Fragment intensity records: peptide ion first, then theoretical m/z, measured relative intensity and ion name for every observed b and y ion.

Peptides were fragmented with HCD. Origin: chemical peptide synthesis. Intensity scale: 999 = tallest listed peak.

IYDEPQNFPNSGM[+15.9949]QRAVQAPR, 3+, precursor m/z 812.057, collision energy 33
175.119 <41> (y1)
272.172 <56> (y2)
277.155 <244> (b2)
392.182 <414> (b3)
521.224 <79> (b4)
608.814 <46> (y11²⁺)
641.373 <43> (y6)
665.836 <70> (y12²⁺)
714.362 <999> (y13²⁺)
787.896 <365> (y14²⁺)
844.918 <340> (y15²⁺)
908.947 <173> (y16²⁺)
957.474 <856> (y17²⁺)
1021.995 <111> (y18²⁺)
1079.508 <238> (y19²⁺)

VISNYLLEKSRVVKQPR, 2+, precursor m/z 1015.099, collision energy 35
175.119 <445> (y1)
213.160 <361> (b2)
272.172 <999> (y2)
400.230 <250> (y3)
414.235 <141> (b4)
528.325 <203> (y4)
549.349 <485> (y9²⁺)
577.298 <368> (b5)
627.394 <232> (y5)
690.382 <115> (b6)
726.462 <229> (y6)
879.517 <97> (b15²⁺)
969.595 <83> (y8)

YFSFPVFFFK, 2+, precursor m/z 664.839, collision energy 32
147.113 <182> (y1)
294.181 <397> (y2)
311.139 <912> (b2)
344.197 <604> (y5²⁺)
392.723 <187> (y6²⁺)
398.171 <350> (b3)
441.250 <507> (y3)
466.257 <26> (y7²⁺)
545.239 <5> (b4)
588.318 <504> (y4)
687.386 <72> (y5)
741.361 <7> (b6)
784.439 <999> (y6)
931.508 <175> (y7)
1018.540 <617> (y8)
1165.608 <96> (y9)

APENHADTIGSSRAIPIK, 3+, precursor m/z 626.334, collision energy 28
147.113 <576> (y1)
169.097 <159> (b2)
260.197 <74> (y2)
357.250 <225> (y3)
412.183 <75> (b4)
549.242 <79> (b5)
571.848 <188> (y11²⁺)
629.362 <77> (y12²⁺)
664.880 <259> (y13²⁺)
668.816 <157> (b13²⁺)
704.334 <207> (b14²⁺)
733.410 <255> (y14²⁺)
760.876 <999> (b15²⁺)
790.431 <306> (y15²⁺)
809.403 <195> (b16²⁺)
854.952 <198> (y16²⁺)
865.945 <521> (b17²⁺)
903.479 <124> (y17²⁺)
928.557 <136> (y9)

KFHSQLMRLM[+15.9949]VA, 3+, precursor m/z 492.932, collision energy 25
189.123 <183> (y2)
276.171 <12> (b2)
314.664 <91> (b5²⁺)
371.206 <166> (b6²⁺)
413.230 <122> (b3)
436.726 <30> (b7²⁺)
449.243 <26> (y4)
500.262 <22> (b4)
514.777 <67> (b8²⁺)
532.783 <19> (y9²⁺)
571.319 <82> (b9²⁺)
601.313 <25> (y10²⁺)
605.344 <97> (y5)
628.320 <68> (b5)
644.836 <999> (b10²⁺)
674.847 <80> (y11²⁺)
694.370 <506> (b11²⁺)
736.384 <182> (y6)
741.404 <21> (b6)
849.469 <129> (y7)

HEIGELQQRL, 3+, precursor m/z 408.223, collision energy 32
132.102 <999> (y1)
267.109 <497> (b2)
288.203 <184> (y2)
380.193 <229> (b3)
416.262 <712> (y3)
437.214 <283> (b4)
468.233 <153> (b8²⁺)
544.320 <792> (y4)
566.257 <645> (b5)

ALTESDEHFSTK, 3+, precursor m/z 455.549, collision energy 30
147.113 <295> (y1)
185.128 <607> (b2)
248.160 <117> (y2)
286.176 <46> (b3)
310.164 <104> (y5²⁺)
335.193 <428> (y3)
374.685 <153> (y6²⁺)
432.198 <126> (y7²⁺)
475.714 <703> (y8²⁺)
482.261 <415> (y4)
540.236 <359> (y9²⁺)
590.759 <951> (y10²⁺)
609.767 <32> (b11²⁺)
619.320 <270> (y5)
748.362 <207> (y6)
863.389 <193> (y7)
950.421 <999> (y8)
1079.464 <140> (y9)

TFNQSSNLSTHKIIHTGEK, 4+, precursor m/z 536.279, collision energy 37
147.113 <999> (y1)
249.123 <274> (b2)
333.177 <380> (y3)
434.225 <669> (y4)
491.225 <191> (b4)
531.806 <173> (y9²⁺)
571.283 <617> (y5)
625.846 <447> (y11²⁺)
682.388 <265> (y12²⁺)
684.367 <365> (y6)
739.410 <219> (y13²⁺)
782.926 <195> (y14²⁺)
797.452 <657> (y7)
826.442 <252> (y15²⁺)
925.547 <316> (y8)
1062.605 <239> (y9)

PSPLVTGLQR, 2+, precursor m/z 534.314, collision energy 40
175.119 <249> (y1)
185.092 <320> (b2)
282.145 <33> (b3)
303.178 <49> (y2)
395.229 <56> (b4)
416.262 <29> (y3)
442.272 <131> (y8²⁺)
473.283 <252> (y4)
574.331 <836> (y5)
673.399 <999> (y6)
786.483 <444> (y7)
883.536 <527> (y8)
970.568 <167> (y9)

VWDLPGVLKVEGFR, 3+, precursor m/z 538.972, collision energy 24
175.119 <4> (y1)
286.155 <219> (b2)
304.164 <1> (y5²⁺)
322.187 <1> (y2)
368.211 <6> (y6²⁺)
379.209 <12> (y3)
401.182 <83> (b3)
424.753 <5> (y7²⁺)
474.287 <2> (y8²⁺)
502.798 <10> (y9²⁺)
508.251 <10> (y4)
514.266 <13> (b4)
551.324 <414> (y10²⁺)
554.332 <1> (b10²⁺)
607.320 <20> (y5)
607.866 <143> (y11²⁺)
611.319 <1> (b5)
618.853 <1> (b11²⁺)
665.380 <999> (y12²⁺)
668.340 <3> (b6)
735.415 <14> (y6)
758.420 <256> (y13²⁺)
767.409 <2> (b7)
848.499 <13> (y7)
880.493 <1> (b8)
947.567 <1> (y8)
1004.589 <4> (y9)
1008.588 <1> (b9)
1101.641 <12> (y10)

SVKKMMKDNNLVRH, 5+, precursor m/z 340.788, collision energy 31
156.077 <999> (y1)
156.593 <28> (y2²⁺)
187.108 <58> (b2)
206.127 <125> (y3²⁺)
262.669 <126> (y4²⁺)
287.673 <21> (b5²⁺)
312.178 <440> (y2)
319.690 <35> (y5²⁺)
376.198 <31> (y9³⁺)
376.712 <30> (y6²⁺)
411.246 <758> (y3)
434.225 <74> (y7²⁺)
443.298 <21> (b4)
474.754 <30> (b8²⁺)
498.273 <149> (y8²⁺)
505.275 <25> (y12³⁺)
524.330 <207> (y4)
563.793 <50> (y9²⁺)
629.313 <56> (y10²⁺)
638.373 <78> (y5)
693.361 <23> (y11²⁺)
752.416 <49> (y6)
867.443 <97> (y7)
995.538 <24> (y8)